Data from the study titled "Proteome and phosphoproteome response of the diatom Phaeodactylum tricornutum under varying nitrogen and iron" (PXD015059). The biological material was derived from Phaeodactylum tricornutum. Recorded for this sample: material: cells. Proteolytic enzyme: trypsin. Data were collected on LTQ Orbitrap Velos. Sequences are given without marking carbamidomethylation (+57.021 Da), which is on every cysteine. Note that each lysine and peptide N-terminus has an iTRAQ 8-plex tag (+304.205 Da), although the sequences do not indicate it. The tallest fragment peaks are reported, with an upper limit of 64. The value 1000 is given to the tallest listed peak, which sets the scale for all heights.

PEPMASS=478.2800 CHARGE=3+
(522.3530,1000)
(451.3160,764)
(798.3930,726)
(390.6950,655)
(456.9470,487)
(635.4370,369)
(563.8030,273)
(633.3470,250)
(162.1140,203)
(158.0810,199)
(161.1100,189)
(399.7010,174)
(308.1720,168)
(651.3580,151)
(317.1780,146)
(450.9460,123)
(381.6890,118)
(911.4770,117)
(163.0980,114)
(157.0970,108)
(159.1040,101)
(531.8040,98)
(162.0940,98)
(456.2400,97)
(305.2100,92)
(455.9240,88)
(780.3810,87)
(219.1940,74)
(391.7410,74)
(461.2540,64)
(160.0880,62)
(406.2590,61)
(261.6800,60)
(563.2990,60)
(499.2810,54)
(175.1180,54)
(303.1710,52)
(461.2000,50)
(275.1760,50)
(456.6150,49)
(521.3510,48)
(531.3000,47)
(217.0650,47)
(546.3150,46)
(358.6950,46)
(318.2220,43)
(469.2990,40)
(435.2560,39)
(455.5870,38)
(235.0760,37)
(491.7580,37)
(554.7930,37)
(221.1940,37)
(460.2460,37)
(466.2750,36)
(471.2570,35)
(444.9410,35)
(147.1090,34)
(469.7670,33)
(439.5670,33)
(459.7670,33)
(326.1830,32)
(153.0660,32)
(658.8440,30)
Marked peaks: 451.3160 y1; 522.3530 y2; 261.6800 y2++; 635.4370 y3; 318.2220 y3++; 391.7410 y4++; 435.2560 y5++; 406.2590 b1; 651.3580 b4; 798.3930 b5; 911.4770 b6; 469.7670 y6-H2O++; 546.3150 b3-H2O; 633.3470 b4-H2O; 780.3810 b5-H2O; 456.9470 parent-CH4SO+++; 217.0650 int(SM(+15.99)-H2O); 235.0760 int(SM(+15.99)); 305.2100 whole tag
Top hit: TASSM(+15.99)LAK - 0.99
Mods: oxidation on M5
Molecular formula: C47[13C]14H109N15[15N]2O19S
Calculated monoisotopic mass: 1431.8217 Da
Error: -2.4 ppm
Bond coverage: 6 of 7
From protein: WW domain-containing protein (PHATRDRAFT_47010, B7G255)
Location: 553-560
Species: Phaeodactylum tricornutum
Neutral mass: 1431.818 Da
Order not fixed by the main ion series: A2-S3